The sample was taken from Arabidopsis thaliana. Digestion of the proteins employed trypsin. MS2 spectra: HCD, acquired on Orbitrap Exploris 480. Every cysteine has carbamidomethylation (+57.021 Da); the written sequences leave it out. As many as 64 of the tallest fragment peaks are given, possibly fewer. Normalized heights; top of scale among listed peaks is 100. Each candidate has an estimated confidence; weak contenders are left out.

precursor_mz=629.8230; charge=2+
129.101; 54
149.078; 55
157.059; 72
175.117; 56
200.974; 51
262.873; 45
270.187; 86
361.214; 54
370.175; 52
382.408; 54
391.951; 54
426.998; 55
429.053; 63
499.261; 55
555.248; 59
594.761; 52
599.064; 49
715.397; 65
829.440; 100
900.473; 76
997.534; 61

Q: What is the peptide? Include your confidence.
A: SSSPANSPAVSVR
Chance of being right: 99%
Also possible: none

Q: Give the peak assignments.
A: [(157.059, "b2-H2O"), (175.117, "y1"), (361.214, "y3"), (499.261, "y10(2+)"), (715.397, "y7"), (829.440, "y8"), (900.473, "y9"), (997.534, "y10")]